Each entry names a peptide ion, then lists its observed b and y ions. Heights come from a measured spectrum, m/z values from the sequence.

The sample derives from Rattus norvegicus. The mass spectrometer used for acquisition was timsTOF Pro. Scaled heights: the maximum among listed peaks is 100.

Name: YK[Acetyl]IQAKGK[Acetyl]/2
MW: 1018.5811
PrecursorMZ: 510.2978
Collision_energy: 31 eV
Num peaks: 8
246.145 35 y2
334.176 71 b2
374.240 45 y3
445.277 6 y4
447.260 37 b3
573.336 100 y5
686.420 63 y6
856.525 33 y7

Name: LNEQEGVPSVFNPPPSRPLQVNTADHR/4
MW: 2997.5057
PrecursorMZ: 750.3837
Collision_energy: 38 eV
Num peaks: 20
228.134 71 b2
312.178 73 y2
357.170 50 y6++
427.205 32 y3
485.235 19 b4
614.278 33 b5
671.299 32 b6
745.895 55 y13++
770.368 31 b7
794.421 100 y14++
812.401 41 y7
842.948 90 y15++
899.969 87 y16++
940.460 32 y8
954.453 32 b9
973.492 50 b18++
973.503 35 y17++
1115.080 40 y20++
1150.596 23 y10
1200.589 55 b11

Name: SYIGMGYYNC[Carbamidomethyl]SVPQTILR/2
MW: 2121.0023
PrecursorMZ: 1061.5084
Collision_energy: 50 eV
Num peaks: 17
288.203 32 y2
401.287 23 y3
421.208 6 b4
502.335 18 y4
552.249 20 b5
609.270 17 b6
727.446 100 y6
772.333 18 b7
826.515 23 y7
913.547 13 y8
935.397 2 b8
1049.440 5 b9
1073.577 14 y9
1187.620 11 y10
1350.683 3 y11
1395.571 18 b12
1513.747 2 y12

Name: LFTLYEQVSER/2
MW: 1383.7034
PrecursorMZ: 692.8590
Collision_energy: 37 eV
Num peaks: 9
261.160 81 b2
362.207 62 b3
490.262 51 y4
618.321 76 y5
747.363 100 y6
910.427 53 y7
994.524 22 b8
1124.558 43 y9
1271.627 27 y10

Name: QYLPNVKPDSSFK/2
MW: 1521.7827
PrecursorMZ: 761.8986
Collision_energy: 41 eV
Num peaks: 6
405.213 43 b3
680.325 67 y6
808.420 80 y7
907.488 100 y8
1021.531 47 y9
1118.584 51 y10